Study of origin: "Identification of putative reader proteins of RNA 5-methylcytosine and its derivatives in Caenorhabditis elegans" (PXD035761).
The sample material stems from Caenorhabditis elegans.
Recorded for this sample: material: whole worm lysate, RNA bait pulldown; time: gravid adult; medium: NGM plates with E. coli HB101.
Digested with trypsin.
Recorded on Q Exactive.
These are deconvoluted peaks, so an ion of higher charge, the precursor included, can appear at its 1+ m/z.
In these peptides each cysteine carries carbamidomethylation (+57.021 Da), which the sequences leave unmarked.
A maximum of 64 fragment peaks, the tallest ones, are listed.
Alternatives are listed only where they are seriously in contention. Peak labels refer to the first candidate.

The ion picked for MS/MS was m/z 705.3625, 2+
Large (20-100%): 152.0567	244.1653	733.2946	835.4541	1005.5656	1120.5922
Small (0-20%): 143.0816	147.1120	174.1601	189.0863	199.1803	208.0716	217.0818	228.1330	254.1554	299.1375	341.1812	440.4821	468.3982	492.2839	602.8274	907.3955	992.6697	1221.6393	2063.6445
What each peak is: y1+ +K 147.1120; y2+ +P 244.1653; y4+ +TF 492.2839; y7+ +ETI 835.4541; y9+ +GI 1005.5656; y10+ +D 1120.5922; y11+ +T 1221.6393; b2+ +ST 189.0863; internal TD 217.0818
Sequence: STTDGIETITFPK
Confidence: 0.99
Modified residues: none; Precursor error: +1.3 ppm; Backbone bonds with an ion: 7 of 12; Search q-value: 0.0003; Protein: Endoribonuclease dcr-1 (dcr-1, P34529); Measured neutral mass: 1408.710 Da; Order not fixed by the main ion series: S1-T2, G5-I6, E7-I9, T10-F11